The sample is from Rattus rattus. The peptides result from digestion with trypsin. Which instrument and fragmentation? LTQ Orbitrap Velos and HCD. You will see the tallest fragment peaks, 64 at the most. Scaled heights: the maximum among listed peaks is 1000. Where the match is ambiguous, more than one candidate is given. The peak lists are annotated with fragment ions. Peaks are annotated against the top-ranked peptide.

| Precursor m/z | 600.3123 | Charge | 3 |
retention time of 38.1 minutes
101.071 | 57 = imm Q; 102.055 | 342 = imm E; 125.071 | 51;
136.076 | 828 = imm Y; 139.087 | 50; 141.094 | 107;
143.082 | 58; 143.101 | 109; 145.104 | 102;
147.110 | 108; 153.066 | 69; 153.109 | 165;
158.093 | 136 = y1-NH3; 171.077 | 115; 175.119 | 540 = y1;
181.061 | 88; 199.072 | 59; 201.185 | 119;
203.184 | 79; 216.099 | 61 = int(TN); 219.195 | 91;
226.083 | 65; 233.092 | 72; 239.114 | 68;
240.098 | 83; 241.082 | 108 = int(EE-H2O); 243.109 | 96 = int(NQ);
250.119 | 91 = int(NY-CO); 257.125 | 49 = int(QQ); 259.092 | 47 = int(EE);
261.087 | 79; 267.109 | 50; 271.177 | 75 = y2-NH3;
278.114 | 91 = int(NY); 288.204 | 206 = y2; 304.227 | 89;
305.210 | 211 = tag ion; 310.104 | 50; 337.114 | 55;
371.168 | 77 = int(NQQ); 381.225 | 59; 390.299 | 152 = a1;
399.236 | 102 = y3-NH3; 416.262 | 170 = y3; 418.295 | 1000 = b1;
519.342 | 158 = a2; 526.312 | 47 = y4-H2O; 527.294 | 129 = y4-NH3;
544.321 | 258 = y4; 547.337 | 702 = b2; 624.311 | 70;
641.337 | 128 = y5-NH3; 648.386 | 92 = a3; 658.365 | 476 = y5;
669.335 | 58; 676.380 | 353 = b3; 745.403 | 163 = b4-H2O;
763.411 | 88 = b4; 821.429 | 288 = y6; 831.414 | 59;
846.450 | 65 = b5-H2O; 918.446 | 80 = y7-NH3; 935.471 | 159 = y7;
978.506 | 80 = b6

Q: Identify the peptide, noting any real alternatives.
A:
1. [iTRAQ8plex]-LEESTNYNQQLR	very strong, 99%

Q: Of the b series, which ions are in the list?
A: b1, b2, b3, b4 and b6.

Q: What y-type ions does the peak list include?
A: y1, y2, y3, y4, y5, y6 and y7.